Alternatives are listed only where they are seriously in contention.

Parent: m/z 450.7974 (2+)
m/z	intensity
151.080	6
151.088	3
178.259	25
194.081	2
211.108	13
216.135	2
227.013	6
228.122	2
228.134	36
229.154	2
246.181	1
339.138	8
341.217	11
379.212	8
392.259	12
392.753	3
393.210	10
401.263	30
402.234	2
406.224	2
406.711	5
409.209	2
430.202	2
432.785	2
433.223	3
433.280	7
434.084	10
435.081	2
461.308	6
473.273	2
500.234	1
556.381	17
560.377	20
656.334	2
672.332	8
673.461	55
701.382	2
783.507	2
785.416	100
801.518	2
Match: VQIVSKKV, very high, 99%
Formula: C41H77N11O11 | Error: -0.2 ppm | Share of listed intensity explained: 45% | Bonds covered: 6 of 7 | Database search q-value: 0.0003 | Order not fixed by the main ion series: S5-K6
Peak labels: y2 +KV at 246.181, y4 +SK at 461.308, y5 +V at 560.377, y6 +I at 673.461, y7 +Q at 801.518, y7++ at 401.263, b2 +VQ at 228.134, b3 +I at 341.217, b7 at 783.507, b7++ at 392.259, y2-NH3 at 229.154, y7-NH3++ at 392.753, b2-NH3 at 211.108, internal-SK at 216.135

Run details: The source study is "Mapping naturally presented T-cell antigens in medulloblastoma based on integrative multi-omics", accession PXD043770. The sample was obtained from Homo sapiens. Recorded for this sample: material: brain tumor tissue; clinical group: medulloblastoma; extract: HLA class I immunoprecipitation (W6/32). No protease digestion was performed before the peptides were measured. Spectra were acquired by CID fragmentation; the instrument was Orbitrap Fusion Lumos.